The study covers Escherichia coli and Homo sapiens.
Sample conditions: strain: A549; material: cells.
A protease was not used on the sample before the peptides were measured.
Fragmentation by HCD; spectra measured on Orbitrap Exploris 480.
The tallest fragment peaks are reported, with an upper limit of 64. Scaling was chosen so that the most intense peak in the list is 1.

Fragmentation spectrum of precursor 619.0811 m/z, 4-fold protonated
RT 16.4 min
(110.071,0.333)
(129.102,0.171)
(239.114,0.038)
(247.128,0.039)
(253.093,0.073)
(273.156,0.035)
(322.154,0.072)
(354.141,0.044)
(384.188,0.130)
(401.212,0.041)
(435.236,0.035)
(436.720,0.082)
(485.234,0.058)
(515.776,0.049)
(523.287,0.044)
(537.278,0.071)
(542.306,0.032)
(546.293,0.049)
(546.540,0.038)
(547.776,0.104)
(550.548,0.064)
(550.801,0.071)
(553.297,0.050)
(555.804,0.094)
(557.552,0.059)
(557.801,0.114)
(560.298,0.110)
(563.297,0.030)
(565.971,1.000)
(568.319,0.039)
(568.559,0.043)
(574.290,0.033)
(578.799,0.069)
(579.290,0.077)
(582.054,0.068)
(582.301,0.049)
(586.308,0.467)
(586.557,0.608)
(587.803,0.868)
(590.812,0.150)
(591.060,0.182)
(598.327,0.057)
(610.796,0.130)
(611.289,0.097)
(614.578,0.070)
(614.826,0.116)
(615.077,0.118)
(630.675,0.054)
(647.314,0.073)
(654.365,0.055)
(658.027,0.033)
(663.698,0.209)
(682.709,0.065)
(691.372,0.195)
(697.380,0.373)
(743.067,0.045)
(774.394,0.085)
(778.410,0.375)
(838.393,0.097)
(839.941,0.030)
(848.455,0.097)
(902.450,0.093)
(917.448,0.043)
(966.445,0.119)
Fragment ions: y2 (247.128); y3 (384.188); y4 (485.234); y7 (778.410); b8++ (436.720); b15++ (848.455); b15+++ (565.971); b16+++ (598.327); b17+++ (630.675); b18+++ (663.698); b19+++ (697.380); b20+++ (743.067); b15-NH3++ (839.941); precursor-H2O++++ (614.578); precursor-NH3++++ (614.826); int THD (354.141); int PVTH (435.236); int PPVTHD (647.314); immonium H (110.071); precursor-NH3++++ isotope (615.077)
Top candidate: GRSRSAQEPARKKQDPPVTHDL
Assignment confidence: 0.90
Other candidates: none in contention
Molecular formula: C103H173N37O34; Precursor error: +0.3 ppm; Share of listed intensity explained: 40%; Cleavages seen: 7 of 21; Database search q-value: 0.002; Neutral mass: 2472.295 Da; Order taken from the database: G1-E8, P9-D15, D21-L22